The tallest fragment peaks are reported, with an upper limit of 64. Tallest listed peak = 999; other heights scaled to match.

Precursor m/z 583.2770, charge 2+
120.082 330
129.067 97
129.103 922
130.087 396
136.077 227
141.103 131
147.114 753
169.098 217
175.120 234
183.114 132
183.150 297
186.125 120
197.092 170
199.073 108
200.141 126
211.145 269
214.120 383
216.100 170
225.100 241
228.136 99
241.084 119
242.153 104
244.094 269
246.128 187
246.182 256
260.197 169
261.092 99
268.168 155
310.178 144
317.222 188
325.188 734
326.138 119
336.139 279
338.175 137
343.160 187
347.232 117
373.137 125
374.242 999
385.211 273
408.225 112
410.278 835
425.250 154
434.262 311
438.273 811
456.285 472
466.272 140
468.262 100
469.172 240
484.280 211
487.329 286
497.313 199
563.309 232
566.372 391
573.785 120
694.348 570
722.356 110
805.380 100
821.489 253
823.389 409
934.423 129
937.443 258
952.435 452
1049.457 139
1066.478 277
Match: VNEEMESSLK (very strong, 99%)
PTMs: none | Molecular formula: C47H80N12O20S | Theoretical neutral mass: 1164.5333 Da | Precursor mass error: +5.3 ppm | Explained intensity: 35% | Bonds covered: 9 of 9 | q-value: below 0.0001 | Neutral mass: 1164.539 Da | Residues whose order the peaks leave open: none
Assigned peaks:
129.103  y(1)-H2O
147.114  y(1)
694.348  y(6)
952.435  y(8)
823.389  y(7)
130.087  y(1)-NH3
214.120  b(2)
434.262  y(4)
1066.478  y(9)
563.309  y(5)
343.160  b(3)
197.092  b(2)-NH3
260.197  y(2)
1049.457  y(9)-NH3
934.423  y(8)-H2O
373.137  int(NEE)
186.125  a(2)
326.138  b(3)-NH3
347.232  y(3)
805.380  y(7)-H2O

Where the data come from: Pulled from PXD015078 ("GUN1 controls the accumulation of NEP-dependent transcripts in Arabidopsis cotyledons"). The sample was sourced from Arabidopsis thaliana. Experimental condition: strain: Col-0; genotype: wild type; material: seedlings (cotyledons); treatment: lincomycin; time: 6 days after sowing; extract: soluble protein fraction. The digestion used trypsin. Recorded on Q Exactive.